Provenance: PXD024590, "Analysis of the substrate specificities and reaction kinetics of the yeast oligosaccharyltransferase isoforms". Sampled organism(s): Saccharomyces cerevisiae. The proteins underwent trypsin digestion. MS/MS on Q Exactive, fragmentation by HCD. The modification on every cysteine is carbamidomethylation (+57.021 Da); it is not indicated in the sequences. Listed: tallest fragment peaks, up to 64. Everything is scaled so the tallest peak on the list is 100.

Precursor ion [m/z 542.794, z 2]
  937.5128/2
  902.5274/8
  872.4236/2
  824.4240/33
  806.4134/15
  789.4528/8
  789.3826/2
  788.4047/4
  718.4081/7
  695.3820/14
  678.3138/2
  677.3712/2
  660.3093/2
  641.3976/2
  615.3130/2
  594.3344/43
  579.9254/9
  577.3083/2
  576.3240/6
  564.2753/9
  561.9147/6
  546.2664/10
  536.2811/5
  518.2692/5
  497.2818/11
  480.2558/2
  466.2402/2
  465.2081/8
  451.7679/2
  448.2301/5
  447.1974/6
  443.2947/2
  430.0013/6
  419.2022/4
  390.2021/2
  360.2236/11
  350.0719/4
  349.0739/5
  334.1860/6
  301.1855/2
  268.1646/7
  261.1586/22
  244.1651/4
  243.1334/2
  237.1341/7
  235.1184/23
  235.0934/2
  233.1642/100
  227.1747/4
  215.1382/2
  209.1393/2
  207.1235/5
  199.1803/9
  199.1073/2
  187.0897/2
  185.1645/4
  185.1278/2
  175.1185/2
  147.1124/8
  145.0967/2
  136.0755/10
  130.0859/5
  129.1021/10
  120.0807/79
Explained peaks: y1 +K = 147.1124, y3 +VN = 360.2236, y4 +H = 497.2818, y5 +P = 594.3344, y6 +T = 695.3820, y8 +IE = 937.5128, b2 +FI = 261.1586, b3 +E = 390.2021, b7 = 824.4240, y1-H2O = 129.1021, y1-NH3 = 130.0859, y4-NH3 = 480.2558, y5-NH3 = 577.3083, y6-H2O = 677.3712, b7-H2O = 806.4134, a2 = 233.1642, internal TP = 199.1073, internal PH-CO = 207.1235, internal HV-CO = 209.1393, internal IE-CO = 215.1382, internal PH = 235.1184, internal HV = 237.1341, internal IE = 243.1334, internal PHV = 334.1860, internal PHVN = 448.2301, internal ETPH = 465.2081, Imm-F = 120.0807
Best hit: FIETPHVNK
Reliability: high, 99%
Modifications: none; Share of listed intensity explained: 72%; Bond coverage: 8 of 8; Species: Saccharomyces cerevisiae; Neutral mass: 1083.573 Da